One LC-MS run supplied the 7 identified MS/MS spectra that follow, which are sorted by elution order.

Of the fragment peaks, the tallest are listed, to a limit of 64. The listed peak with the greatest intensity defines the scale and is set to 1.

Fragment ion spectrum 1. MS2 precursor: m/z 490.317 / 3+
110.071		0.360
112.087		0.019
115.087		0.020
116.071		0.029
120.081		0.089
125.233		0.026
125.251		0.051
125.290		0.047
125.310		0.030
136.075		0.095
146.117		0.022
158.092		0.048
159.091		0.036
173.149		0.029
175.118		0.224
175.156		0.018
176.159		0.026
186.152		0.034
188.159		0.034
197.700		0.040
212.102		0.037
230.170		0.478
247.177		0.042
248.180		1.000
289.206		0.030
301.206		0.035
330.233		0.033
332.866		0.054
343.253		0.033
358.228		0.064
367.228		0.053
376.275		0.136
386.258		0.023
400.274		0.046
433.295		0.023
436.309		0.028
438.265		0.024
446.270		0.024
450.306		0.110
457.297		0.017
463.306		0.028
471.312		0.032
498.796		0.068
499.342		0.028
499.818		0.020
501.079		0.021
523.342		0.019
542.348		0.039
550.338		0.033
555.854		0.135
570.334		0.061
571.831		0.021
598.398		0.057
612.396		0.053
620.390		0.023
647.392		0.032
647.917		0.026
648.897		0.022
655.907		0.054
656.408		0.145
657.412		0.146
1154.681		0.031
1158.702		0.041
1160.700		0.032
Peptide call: [TMT6plex]-QLAK[TMT6plex]PNLAR
Confidence: 99%
Species: Gadus morhua
Measured neutral mass: 1467.929 Da
Order taken from the database: P5-N6
Fragment assignments:
  175.12 y1
  570.33 y5
  499.82 y7²⁺
  358.23 b1
  471.31 b2
  542.35 b3
  450.31 b4²⁺
  555.85 b6²⁺
  612.40 b7²⁺
  647.92 b8²⁺
  158.09 y1-NH3
  330.23 a1
  112.09 imm. R-NH3
  230.17 tag ion

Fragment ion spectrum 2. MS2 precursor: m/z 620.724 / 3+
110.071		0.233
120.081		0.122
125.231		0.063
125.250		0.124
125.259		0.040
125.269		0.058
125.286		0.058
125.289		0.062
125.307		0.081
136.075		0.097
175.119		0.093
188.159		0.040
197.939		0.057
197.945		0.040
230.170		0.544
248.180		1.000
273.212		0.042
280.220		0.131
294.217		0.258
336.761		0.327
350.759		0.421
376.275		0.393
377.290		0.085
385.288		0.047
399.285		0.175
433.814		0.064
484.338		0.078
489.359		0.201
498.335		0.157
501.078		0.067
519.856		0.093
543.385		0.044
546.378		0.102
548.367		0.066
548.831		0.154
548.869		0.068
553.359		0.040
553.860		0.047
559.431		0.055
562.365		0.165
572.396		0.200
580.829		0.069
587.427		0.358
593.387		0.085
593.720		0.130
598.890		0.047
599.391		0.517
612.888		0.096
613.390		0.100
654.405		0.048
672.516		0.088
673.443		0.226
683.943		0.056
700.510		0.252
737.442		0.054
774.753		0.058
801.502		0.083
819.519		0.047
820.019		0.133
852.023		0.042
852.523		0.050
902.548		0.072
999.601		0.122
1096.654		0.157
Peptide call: [TMT6plex]-K[TMT6plex]LPPTQTM[Oxidation]IK[TMT6plex]
Confidence: 99%
Measured neutral mass: 1859.150 Da
Order taken from the database: P4-T5
Fragment assignments:
  376.28 y1
  489.36 y2
  737.44 y4
  580.83 y8²⁺
  587.43 b1
  294.22 b1²⁺
  700.51 b2
  350.76 b2²⁺
  399.29 b3²⁺
  498.34 b5²⁺
  562.37 b6²⁺
  612.89 b7²⁺
  572.40 y3-CH4SO
  673.44 y4-CH4SO
  801.50 y5-CH4SO
  902.55 y6-CH4SO
  999.60 y7-CH4SO
  1096.65 y8-CH4SO
  548.83 y8-CH4SO²⁺
  553.36 b6-H2O²⁺
  559.43 a1
  672.52 a2
  599.39 parent-CH4SO³⁺
  230.17 tag ion
  553.86 b6-H2O²⁺ iso1
  613.39 b7²⁺ iso1

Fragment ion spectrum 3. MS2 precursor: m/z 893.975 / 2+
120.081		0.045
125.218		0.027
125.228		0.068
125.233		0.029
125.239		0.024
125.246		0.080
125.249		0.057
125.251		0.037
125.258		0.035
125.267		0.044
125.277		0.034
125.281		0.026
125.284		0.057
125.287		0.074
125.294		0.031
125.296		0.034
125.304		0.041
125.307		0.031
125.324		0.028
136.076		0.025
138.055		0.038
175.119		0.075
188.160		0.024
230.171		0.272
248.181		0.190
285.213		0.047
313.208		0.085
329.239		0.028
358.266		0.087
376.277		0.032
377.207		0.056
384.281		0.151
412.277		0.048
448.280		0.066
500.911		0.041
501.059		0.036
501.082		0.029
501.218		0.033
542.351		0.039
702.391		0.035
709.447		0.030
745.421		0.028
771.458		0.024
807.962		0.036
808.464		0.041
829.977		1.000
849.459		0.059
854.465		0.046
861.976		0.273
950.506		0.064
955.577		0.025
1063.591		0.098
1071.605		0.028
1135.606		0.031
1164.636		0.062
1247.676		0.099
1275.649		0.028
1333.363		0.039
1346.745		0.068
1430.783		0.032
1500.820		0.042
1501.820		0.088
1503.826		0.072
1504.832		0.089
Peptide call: [TMT6plex]-M[Oxidation]VM[Oxidation]TLTFGGIQATR
Confidence: 90%
Species: Gadus morhua
Measured neutral mass: 1785.935 Da
Order taken from the database: V2-M3, G8-T13
Fragment assignments:
  175.12 y1
  702.39 y7
  849.46 y8
  950.51 y9
  1063.59 y10
  1164.64 y11
  377.21 b1
  1247.68 y12-CH4SO
  1346.75 y13-CH4SO
  412.28 b2-CH4SO
  1135.61 b9-CH4SO
  448.28 a2
  861.98 parent-CH4SO²⁺
  120.08 imm. F
  230.17 tag ion

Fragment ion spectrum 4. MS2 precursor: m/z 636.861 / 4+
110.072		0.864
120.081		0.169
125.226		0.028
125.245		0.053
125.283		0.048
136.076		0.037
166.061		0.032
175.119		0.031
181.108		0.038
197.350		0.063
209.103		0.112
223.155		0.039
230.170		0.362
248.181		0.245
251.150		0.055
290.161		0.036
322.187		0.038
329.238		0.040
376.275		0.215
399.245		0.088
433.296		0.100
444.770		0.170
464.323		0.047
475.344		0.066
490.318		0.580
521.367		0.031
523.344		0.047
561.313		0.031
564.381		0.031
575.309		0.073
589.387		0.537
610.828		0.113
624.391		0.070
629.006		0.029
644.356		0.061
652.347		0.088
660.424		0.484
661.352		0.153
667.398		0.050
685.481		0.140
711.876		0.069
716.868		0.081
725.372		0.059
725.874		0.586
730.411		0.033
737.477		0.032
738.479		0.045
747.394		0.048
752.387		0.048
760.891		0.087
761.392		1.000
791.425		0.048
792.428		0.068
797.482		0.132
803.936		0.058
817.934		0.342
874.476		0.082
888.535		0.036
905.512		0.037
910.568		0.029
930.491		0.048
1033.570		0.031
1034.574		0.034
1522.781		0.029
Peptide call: [TMT6plex]-K[TMT6plex]WDTC[Carbamidomethyl]ATEAILHAVGGK[TMT6plex]
Confidence: 99%
Species: Gadus morhua
Measured neutral mass: 2543.415 Da
Order taken from the database: K1-D3, T4-C5
Fragment assignments:
  376.28 y1
  433.30 y2
  490.32 y3
  589.39 y4
  660.42 y5
  797.48 y6
  399.25 y6²⁺
  910.57 y7
  888.54 b3
  444.77 b3²⁺
  575.31 b5²⁺
  610.83 b6²⁺
  661.35 b7²⁺
  725.87 b8²⁺
  761.39 b9²⁺
  817.93 b10²⁺
  874.48 b11²⁺
  629.01 b12³⁺
  652.35 b7-H2O²⁺
  716.87 b8-H2O²⁺
  752.39 b9-H2O²⁺
  181.11 internal HA-CO
  209.10 internal HA
  223.16 internal LH-CO
  251.15 internal LH
  322.19 internal LHA
  110.07 imm. H
  230.17 tag ion

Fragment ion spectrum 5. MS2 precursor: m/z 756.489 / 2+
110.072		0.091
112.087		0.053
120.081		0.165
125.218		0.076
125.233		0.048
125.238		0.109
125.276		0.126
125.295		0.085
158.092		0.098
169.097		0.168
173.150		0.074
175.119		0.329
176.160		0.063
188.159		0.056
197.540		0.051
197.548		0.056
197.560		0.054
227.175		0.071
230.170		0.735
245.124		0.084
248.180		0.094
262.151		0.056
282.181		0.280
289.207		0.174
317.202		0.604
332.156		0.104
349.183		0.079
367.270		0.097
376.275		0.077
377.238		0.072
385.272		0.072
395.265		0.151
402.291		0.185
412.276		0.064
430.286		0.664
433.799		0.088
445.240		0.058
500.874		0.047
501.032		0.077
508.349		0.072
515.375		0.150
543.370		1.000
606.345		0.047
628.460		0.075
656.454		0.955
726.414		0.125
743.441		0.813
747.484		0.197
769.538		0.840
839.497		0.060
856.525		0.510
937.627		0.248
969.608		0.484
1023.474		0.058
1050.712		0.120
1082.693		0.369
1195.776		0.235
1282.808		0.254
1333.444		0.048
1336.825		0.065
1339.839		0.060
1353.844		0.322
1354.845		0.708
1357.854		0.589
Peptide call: [TMT6plex]-SLLILPALISSR
Confidence: 99%
Measured neutral mass: 1510.963 Da
Order taken from the database: P6-A7
Fragment assignments:
  175.12 y1
  262.15 y2
  349.18 y3
  743.44 y7
  856.53 y8
  969.61 y9
  1082.69 y10
  1195.78 y11
  317.20 b1
  430.29 b2
  543.37 b3
  656.45 b4
  769.54 b5
  937.63 b7
  1050.71 b8
  158.09 y1-NH3
  245.12 y2-NH3
  332.16 y3-NH3
  445.24 y4-NH3
  726.41 y7-NH3
  839.50 y8-NH3
  412.28 b2-H2O
  289.21 a1
  402.29 a2
  515.38 a3
  628.46 a4
  747.48 parent-H2O²⁺
  169.10 internal PA
  227.18 internal LL
  282.18 internal LPA
  395.27 internal ILPA
  112.09 imm. R-NH3
  230.17 tag ion

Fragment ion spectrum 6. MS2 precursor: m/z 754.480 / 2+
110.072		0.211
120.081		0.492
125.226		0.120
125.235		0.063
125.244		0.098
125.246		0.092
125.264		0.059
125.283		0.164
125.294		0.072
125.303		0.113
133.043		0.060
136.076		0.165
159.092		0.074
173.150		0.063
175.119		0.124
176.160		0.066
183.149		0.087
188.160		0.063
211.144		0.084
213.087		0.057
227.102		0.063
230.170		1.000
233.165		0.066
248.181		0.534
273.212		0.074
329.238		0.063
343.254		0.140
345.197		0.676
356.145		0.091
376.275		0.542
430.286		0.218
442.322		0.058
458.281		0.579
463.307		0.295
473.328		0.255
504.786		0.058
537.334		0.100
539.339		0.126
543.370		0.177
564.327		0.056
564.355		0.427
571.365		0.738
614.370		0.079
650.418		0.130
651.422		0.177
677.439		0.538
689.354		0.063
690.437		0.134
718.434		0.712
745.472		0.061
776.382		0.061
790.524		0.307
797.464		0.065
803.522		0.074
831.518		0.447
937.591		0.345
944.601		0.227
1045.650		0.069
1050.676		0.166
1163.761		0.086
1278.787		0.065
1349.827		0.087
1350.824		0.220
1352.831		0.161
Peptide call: [TMT6plex]-DLLFILTSK[TMT6plex]
Confidence: 99%
Species: Gadus morhua
Measured neutral mass: 1506.945 Da
Order taken from the database: none
Fragment assignments:
  376.28 y1
  463.31 y2
  564.36 y3
  677.44 y4
  790.52 y5
  937.59 y6
  1050.68 y7
  1163.76 y8
  345.20 b1
  458.28 b2
  571.37 b3
  718.43 b4
  831.52 b5
  944.60 b6
  1045.65 b7
  430.29 a2
  543.37 a3
  690.44 a4
  803.52 a5
  745.47 parent-H2O²⁺
  120.08 imm. F
  230.17 tag ion

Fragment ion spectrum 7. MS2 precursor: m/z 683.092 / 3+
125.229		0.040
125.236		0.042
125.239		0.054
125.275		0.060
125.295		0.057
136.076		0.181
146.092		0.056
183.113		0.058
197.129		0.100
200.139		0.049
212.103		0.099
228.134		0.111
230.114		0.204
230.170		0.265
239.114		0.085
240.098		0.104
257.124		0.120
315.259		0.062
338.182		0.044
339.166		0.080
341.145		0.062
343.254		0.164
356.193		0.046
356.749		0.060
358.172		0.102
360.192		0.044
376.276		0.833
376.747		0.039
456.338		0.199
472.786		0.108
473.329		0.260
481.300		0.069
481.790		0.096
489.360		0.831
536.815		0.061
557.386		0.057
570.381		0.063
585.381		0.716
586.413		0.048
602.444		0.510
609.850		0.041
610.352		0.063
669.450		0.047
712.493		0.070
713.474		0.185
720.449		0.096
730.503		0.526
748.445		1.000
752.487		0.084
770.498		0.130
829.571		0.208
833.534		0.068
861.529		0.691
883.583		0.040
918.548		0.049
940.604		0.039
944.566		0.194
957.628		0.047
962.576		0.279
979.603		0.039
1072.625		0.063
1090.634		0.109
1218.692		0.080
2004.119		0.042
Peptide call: [TMT6plex]-LIEYLTQQVQLLK[TMT6plex]
Confidence: 99%
Species: Gadus morhua
Measured neutral mass: 2046.254 Da
Order taken from the database: none
Fragment assignments:
  376.28 y1
  489.36 y2
  602.44 y3
  730.50 y4
  829.57 y5
  957.63 y6
  343.25 b1
  456.34 b2
  585.38 b3
  748.45 b4
  861.53 b5
  962.58 b6
  1090.63 b7
  1218.69 b8
  712.49 y4-H2O
  713.47 y4-NH3
  940.60 y6-NH3
  944.57 b6-H2O
  1072.63 b7-H2O
  315.26 a1
  557.39 a3
  720.45 a4
  833.53 a5
  200.14 internal QV-CO
  212.10 internal TQ-H2O
  228.13 internal QV
  230.11 internal TQ
  257.12 internal QQ
  356.19 internal QQV
  358.17 internal TQQ
  136.08 imm. Y
  230.17 tag ion

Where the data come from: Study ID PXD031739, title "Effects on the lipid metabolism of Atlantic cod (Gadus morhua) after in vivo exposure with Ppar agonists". This sample is of Gadus morhua origin. Juvenile male Atlantic cod were injected with the Ppar agonists WY-14,643 or GW501516 at low and high dose, or with solvent control. Liver proteomics with TMT 10-plex labelling was used to study effects on lipid metabolism. Liver lysed in urea, trypsin digested, TMT 10-plex labelled, high-pH reversed-phase fractionated into 8 fractions, 2-hour nano-LC gradient, Q Exactive HF. Digestion: trypsin. Fragmentation was carried out by HCD.